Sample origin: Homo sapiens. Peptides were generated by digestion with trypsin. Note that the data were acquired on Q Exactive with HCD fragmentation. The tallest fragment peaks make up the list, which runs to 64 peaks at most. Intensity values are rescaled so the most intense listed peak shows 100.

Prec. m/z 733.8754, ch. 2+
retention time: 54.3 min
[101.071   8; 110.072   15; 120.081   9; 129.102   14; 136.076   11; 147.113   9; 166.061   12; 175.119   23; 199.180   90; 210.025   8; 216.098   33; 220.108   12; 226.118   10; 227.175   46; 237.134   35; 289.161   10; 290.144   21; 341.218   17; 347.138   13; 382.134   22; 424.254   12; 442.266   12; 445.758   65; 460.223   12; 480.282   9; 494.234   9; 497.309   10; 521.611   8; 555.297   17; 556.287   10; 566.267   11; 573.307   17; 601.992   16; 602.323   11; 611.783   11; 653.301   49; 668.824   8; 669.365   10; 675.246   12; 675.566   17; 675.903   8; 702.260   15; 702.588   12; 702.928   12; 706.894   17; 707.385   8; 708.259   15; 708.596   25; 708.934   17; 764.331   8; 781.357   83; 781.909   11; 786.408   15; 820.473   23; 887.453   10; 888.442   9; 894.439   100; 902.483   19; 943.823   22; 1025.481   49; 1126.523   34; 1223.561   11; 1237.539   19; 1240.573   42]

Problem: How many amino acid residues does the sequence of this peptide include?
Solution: Number of residues: 12.

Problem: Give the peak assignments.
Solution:
175.119	y1 +R
289.161	y2 +N
566.267	y4 +NY
653.301	y5 +S
781.357	y6 +Q
894.439	y7 +I
1025.481	y8 +M
1126.523	y9 +T
1240.573	y10 +N
227.175	b2 +LL
341.218	b3 +N
442.266	b4 +T
573.307	b5 +M
764.331	y6-NH3
611.783	y10-H2O^2+
668.824	y11-NH3^2+
424.254	b4-H2O
555.297	b5-H2O
669.365	b6-NH3
199.180	a2
216.098	int. NT
347.138	int. NTM
460.223	int. LNTM
101.071	imm Q
136.076	imm Y

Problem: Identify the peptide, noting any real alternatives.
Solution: LLNTMIQSNYNR (99%)